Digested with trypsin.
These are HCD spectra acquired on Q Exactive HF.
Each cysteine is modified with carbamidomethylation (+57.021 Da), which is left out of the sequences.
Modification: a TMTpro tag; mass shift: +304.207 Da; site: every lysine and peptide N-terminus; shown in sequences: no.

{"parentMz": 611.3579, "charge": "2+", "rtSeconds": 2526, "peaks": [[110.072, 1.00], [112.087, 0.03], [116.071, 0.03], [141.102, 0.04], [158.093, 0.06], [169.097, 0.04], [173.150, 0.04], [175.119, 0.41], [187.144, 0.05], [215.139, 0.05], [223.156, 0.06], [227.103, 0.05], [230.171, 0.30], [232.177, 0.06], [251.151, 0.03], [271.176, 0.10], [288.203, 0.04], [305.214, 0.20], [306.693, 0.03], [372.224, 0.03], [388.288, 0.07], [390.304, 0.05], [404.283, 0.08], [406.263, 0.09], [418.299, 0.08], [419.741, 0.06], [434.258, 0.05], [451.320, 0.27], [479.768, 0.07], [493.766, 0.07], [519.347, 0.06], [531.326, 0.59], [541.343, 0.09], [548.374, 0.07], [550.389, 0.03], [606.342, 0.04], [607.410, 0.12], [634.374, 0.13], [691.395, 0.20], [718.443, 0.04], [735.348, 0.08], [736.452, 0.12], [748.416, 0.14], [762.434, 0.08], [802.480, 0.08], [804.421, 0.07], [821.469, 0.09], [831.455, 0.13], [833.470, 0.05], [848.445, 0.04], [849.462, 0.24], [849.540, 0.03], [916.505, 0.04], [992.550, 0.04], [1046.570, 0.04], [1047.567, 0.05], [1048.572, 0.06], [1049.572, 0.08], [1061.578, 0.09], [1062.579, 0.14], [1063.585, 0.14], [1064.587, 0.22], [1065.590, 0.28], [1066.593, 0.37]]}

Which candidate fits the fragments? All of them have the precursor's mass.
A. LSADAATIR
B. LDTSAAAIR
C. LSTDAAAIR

Choice A (LSADAATIR).

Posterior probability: 99%
Explained peaks:
- 175.12: y1
- 288.20: y2
- 531.33: y5
- 804.42: y8
- 418.30: b1
- 691.40: b4
- 762.43: b5
- 833.47: b6
- 158.09: y1-NH3
- 271.18: y2-NH3
- 372.22: y3-NH3
- 916.51: b7-H2O
- 390.30: a1
- 548.37: a3
- 112.09: R-NH3 immonium
- 305.21: tag ion
Likely interfering peptide: TIDGGTHIEGVK (3+, m/z 612.36): y1 451.32, b2 519.35, y2 550.39, y3 607.41, b3 634.37, y4 736.45, b5 748.42, b6 849.46, y5 849.54